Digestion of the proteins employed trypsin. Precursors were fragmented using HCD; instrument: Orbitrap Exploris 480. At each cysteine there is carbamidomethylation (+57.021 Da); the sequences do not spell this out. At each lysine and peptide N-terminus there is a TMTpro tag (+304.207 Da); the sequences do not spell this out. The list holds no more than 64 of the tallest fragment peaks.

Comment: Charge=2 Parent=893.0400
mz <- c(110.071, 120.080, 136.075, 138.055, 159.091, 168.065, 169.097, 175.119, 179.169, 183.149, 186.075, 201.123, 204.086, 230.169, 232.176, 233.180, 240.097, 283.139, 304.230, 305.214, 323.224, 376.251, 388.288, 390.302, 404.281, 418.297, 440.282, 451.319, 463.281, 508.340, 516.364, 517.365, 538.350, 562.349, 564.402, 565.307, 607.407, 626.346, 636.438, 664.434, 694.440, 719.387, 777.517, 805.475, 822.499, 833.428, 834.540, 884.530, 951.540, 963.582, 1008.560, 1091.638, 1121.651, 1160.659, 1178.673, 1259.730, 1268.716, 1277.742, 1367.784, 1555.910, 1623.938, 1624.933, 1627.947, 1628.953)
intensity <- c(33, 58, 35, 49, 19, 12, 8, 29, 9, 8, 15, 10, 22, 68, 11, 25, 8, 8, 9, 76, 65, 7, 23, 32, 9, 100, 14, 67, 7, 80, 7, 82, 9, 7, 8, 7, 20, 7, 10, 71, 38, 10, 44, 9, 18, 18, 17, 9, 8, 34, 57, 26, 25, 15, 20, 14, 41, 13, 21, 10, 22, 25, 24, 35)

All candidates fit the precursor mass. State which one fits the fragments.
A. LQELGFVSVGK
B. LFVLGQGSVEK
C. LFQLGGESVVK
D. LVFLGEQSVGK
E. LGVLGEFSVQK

Option D. In terms of matched b and y ions, the counts are 9 for A, 9 for B, 3 for C, 19 for D and 3 for E.

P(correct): 99%
Interpreted peaks: 120.08 imm(F) | 305.21 whole tag | 390.30 a1 | 418.30 b1 | 451.32 y1 | 508.34 y2 | 517.37 b2 | 607.41 y3 | 626.35 y9-NH3 2+ | 636.44 a3 | 664.43 b3 | 694.44 y4 | 777.52 b4 | 805.48 y5-NH3 | 822.50 y5 | 834.54 b5 | 884.53 prec-NH3 2+ | 951.54 y6 | 963.58 b6 | 1008.56 y7 | 1091.64 b7 | 1121.65 y8 | 1160.66 b8-H2O | 1178.67 b8 | 1259.73 b9-H2O | 1268.72 y9 | 1277.74 b9 | 1367.78 y10